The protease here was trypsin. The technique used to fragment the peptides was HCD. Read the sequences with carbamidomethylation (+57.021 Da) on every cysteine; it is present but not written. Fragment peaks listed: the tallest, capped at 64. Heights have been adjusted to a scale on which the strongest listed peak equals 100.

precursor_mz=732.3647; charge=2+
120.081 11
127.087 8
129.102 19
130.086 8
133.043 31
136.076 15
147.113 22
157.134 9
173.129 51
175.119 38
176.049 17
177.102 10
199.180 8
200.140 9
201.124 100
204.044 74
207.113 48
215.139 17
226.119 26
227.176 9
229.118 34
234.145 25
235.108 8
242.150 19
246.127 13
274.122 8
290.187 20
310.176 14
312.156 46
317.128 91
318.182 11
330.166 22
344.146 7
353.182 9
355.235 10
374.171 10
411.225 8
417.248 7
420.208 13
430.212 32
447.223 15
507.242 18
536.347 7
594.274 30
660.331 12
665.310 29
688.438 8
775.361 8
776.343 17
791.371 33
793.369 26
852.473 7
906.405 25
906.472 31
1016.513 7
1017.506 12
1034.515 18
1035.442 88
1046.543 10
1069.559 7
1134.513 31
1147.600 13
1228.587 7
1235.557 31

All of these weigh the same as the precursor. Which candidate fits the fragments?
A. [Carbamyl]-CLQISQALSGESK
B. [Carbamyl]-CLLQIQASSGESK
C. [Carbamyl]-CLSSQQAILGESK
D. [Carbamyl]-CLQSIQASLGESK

B, namely [Carbamyl]-CLLQIQASSGESK.

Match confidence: 99%
Peaks accounted for: 129.10 (y1-H2O); 130.09 (y1-NH3); 133.04 (imm C(cam)); 147.11 (y1); 176.05 (a1); 204.04 (b1); 234.15 (y2); 317.13 (b2); 355.24 (internal-LLQ); 420.21 (y4); 430.21 (b3); 507.24 (y5); 594.27 (y6); 665.31 (y7); 775.36 (y8-H2O); 776.34 (y8-NH3); 793.37 (y8); 1034.52 (y10); 1147.60 (y11)